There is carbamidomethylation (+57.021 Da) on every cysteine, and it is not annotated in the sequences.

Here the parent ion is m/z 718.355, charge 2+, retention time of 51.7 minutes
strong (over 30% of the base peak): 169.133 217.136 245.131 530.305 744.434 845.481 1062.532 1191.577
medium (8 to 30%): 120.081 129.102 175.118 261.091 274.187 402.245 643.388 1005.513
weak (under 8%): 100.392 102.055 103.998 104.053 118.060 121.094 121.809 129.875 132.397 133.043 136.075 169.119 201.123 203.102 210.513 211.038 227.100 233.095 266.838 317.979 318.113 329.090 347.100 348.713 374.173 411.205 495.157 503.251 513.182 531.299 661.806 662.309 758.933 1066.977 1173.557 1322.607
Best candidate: LMEGCTTIQQVR - secure, 99%
Mods: only the fixed ones
Share of listed intensity explained: 78%
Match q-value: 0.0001
Assigned peaks:
175.12 y1+
274.19 y2+
402.25 y3+
530.31 y4+
643.39 y5+
744.43 y6+
845.48 y7+
1005.51 y8+
1062.53 y9+
1191.58 y10+
1322.61 y11+
661.81 y11++
245.13 b2+
374.17 b3+
1173.56 y10-H2O+
217.14 a2+
203.10 int(TT)
233.10 int(ME-CO)
261.09 int(ME)
318.11 int(MEG)
329.09 int(EGC-H2O)
347.10 int(EGC)
102.06 imm. E
104.05 imm. M
133.04 imm. C(cam)
662.31 y11++ 13C

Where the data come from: The analysed material came from Marchantia polymorpha. The proteins were cleaved with trypsin. The instrument in this experiment was Q Exactive Plus; ions were fragmented by HCD.